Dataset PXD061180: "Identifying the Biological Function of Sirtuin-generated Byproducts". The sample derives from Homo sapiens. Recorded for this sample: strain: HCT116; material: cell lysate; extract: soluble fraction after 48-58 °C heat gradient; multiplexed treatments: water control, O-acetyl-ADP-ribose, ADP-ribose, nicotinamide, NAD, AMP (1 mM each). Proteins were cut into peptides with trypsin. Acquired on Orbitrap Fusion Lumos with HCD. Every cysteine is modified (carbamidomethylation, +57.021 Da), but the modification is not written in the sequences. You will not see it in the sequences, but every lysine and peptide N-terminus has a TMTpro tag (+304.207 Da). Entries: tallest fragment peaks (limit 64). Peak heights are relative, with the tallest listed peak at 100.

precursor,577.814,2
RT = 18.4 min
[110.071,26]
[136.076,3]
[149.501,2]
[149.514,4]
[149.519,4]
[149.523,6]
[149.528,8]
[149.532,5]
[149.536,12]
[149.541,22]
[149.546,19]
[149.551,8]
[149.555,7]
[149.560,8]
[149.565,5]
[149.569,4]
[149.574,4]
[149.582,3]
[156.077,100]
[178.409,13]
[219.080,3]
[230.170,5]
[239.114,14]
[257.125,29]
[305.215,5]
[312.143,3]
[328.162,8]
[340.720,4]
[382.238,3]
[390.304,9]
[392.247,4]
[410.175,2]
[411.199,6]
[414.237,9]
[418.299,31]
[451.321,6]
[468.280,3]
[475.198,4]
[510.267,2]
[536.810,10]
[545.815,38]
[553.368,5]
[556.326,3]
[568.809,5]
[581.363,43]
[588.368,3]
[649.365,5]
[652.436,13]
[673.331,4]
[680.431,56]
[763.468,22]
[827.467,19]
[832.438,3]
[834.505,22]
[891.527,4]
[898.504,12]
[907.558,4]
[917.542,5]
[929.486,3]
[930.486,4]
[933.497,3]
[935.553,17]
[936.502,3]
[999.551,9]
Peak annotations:
imm H	110.071
imm Y	136.076
y(1)	156.077
int(M(ox)A)	219.080
y(2)-H2O	239.114
y(2)	257.125
tag ion	305.215
y(3)	328.162
a(1)	390.304
int(YVM(ox))	410.175
y(4)-CH4SO	411.199
b(1)	418.299
y(4)	475.198
y(5)-CH4SO	510.267
p-CH4SO(2+)	545.815
a(2)	553.368
p-H2O(2+)	568.809
b(2)	581.363
a(3)	652.436
y(6)-CH4SO	673.331
b(3)	680.431
b(4)-CH4SO	763.468
b(4)	827.467
b(5)-CH4SO	834.505
b(5)	898.504
b(6)-CH4SO	935.553
b(6)	999.551
Best hit: IYVM(ox)ATH
Assignment confidence: secure, 99%
Other contenders: -
Formula: C46[13C]7H84N10[15N]2O14S
Intensity explained: 70%
Bond coverage: 6 of 6
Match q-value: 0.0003
Protein match: Phosphoribosyl pyrophosphate synthase-associated protein 1 (PRPSAP1, Q14558)
Organism: Homo sapiens
Observed mass: 1153.613 Da
Peptide ends: one end was not made by the enzyme
Stretches of unproven order: none